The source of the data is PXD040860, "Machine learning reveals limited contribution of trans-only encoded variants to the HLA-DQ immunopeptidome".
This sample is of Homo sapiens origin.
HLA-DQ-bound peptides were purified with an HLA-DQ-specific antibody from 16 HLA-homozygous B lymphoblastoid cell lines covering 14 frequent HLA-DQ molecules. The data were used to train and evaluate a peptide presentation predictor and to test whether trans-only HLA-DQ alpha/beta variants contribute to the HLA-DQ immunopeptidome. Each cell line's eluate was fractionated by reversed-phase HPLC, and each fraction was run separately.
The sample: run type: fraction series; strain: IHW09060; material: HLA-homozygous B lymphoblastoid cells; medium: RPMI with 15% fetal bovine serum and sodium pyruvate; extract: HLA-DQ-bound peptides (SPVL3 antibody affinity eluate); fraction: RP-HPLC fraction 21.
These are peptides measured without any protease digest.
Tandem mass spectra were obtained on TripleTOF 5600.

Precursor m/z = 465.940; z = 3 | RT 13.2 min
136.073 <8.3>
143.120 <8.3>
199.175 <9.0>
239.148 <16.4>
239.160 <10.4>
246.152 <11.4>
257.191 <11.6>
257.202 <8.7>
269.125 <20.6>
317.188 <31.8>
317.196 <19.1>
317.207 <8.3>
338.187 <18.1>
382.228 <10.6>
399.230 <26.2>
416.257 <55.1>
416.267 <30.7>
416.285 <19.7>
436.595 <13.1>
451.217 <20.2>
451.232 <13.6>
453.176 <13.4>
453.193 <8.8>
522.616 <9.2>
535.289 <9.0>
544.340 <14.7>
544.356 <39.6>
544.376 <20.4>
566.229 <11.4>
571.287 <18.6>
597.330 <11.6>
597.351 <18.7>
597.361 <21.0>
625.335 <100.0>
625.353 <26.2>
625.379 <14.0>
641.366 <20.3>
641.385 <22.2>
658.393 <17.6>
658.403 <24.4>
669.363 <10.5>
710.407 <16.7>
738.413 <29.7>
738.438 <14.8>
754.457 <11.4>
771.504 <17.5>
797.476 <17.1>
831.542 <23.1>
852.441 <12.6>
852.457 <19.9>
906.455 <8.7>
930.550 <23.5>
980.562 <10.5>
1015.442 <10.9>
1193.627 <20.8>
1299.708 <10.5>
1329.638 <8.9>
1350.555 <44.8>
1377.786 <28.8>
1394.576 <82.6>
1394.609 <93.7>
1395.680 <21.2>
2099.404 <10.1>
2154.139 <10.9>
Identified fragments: 246.152 (y2+), 269.125 (b2-NH3+), 317.196 (y3+), 399.230 (b3+), 416.257 (y4+), 544.356 (y5+), 597.330 (a5+), 625.335 (b5+), 625.379 (y11-NH3++), 641.366 (y6-NH3+), 658.403 (y6+), 738.413 (b6+), 754.457 (y7-NH3+), 771.504 (y7+), 852.457 (b7+), 980.562 (b8+)
Candidate sequences: {"ERIPELNKVARA": 0.99}
Modifications: none | Calculated monoisotopic mass: 1394.7994 Da | Protein's organism: Homo sapiens